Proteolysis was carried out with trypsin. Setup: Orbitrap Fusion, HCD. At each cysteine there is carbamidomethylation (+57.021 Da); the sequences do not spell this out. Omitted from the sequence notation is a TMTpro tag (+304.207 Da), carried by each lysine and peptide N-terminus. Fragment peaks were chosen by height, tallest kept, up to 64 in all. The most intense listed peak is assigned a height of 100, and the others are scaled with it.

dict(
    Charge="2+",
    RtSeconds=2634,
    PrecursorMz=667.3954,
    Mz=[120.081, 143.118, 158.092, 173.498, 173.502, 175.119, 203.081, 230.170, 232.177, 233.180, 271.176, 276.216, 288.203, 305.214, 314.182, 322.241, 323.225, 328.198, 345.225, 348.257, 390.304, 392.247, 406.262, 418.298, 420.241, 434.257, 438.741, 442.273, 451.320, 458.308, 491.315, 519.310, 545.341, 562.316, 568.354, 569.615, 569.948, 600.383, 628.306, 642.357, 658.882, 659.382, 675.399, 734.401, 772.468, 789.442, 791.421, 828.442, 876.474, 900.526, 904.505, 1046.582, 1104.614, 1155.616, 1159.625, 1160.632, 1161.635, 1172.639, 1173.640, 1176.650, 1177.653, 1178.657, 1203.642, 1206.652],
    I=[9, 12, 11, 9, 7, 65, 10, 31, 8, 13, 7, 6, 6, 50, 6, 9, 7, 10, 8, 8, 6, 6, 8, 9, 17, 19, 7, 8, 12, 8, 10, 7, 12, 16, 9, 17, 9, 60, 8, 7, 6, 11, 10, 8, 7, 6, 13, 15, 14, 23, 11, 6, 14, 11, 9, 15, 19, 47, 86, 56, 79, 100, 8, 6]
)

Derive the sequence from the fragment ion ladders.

The precursor ion at m/z 667.3954 carries charge 2+, so its neutral mass is 1332.776 Da.

y ladder, read from the C-terminal end, beginning with water plus a proton (19.018):
y1 175.119: +156.101 = R
y2 288.203: +113.084 = L/I
y3 345.225: +57.022 = G
y4 458.308: +113.083 = L/I
y5 545.341: +87.033 = S
y6 659.382: +114.041 = N
y7 772.468: +113.086 = L/I
y8 900.526: +128.058 = Q
MH+ exceeds the last y ion by 433.26, corresponding to E with the terminal +304.21

Starting from a proton (1.007), the b series reads from the N-terminus:
b1 434.257: +433.250 = E with the terminal +304.21
b2 562.316: +128.059 = Q
b3 675.399: +113.083 = L/I
b4 789.442: +114.043 = N
b5 876.474: +87.032 = S
b7 1046.582: +170.108 = possibly A + V, or G + L/I (order not shown)
Last b ion to whole peptide (MH+, less water): 269.19 = possibly L/I + R (order not shown)

Peptide matched to the spectrum: EQLNSIGLR, computed mass 1332.769 Da. Telling L from I takes more than these masses.

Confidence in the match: fairly confident, 90%
Peak identities: 175.119 y_1, 288.203 y_2, 345.225 y_3, 458.308 y_4, 545.341 y_5, 659.382 y_6, 772.468 y_7, 900.526 y_8, 434.257 b_1, 562.316 b_2, 675.399 b_3, 789.442 b_4, 876.474 b_5, 1046.582 b_7, 158.092 y_1-NH3, 271.176 y_2-NH3, 328.198 y_3-NH3, 642.357 y_6-NH3, 406.262 a_1, 658.882 precursor-NH3++, 305.214 whole tag